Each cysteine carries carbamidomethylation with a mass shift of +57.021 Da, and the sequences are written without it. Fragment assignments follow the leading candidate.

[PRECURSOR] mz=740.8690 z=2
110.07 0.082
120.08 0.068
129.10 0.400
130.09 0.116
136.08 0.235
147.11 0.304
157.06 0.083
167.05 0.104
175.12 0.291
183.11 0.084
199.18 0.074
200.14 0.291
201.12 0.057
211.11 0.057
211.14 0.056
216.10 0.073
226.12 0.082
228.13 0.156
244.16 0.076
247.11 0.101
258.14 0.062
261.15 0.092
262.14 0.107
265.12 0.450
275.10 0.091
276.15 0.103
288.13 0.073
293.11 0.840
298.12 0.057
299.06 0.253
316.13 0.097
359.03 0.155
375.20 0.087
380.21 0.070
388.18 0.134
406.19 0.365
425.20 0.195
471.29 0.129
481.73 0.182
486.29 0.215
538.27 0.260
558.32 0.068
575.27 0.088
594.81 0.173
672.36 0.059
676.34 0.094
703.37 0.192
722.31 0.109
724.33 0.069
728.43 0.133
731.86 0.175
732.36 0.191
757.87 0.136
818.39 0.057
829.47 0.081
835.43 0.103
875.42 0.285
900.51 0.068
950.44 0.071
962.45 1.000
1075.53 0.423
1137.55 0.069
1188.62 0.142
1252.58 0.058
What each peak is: 175.12 [y1 +R] | 375.20 [y3 +AE] | 575.27 [y5 +AE] | 703.37 [y6 +K] | 818.39 [y7 +D] | 875.42 [y8 +G] | 962.45 [y9 +S] | 481.73 [y9^2] | 1075.53 [y10 +I] | 538.27 [y10^2] | 1188.62 [y11 +L] | 594.81 [y11^2] | 293.11 [b2 +EY] | 406.19 [b3 +L] | 275.10 [b2-H2O] | 388.18 [b3-H2O] | 265.12 [a2] | 731.86 [prec-H2O^2] | 183.11 [int(IS-H2O)] | 200.14 [int(KA)] | 201.12 [int(IS)] | 258.14 [int(ISG)] | 136.08 [Y immonium] | 732.36 [prec-H2O^2 isotope]
Peptide: EYLISGDKAEAER (0.99)
PTMs: none
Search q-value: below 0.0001
Protein match: Programmed cell death protein 4 (pdcd4a, A0A671X7B3)
Residues: 339-351
Species: Sparus aurata
Order taken from the database: E1-Y2, A9-E10, A11-E12

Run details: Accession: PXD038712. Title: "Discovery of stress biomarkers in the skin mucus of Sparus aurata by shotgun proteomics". Sample origin: Sparus aurata. Sample conditions: material: skin mucus; treatment: hypoxia. Cleavage enzyme: trypsin. Instrument used: Q Exactive.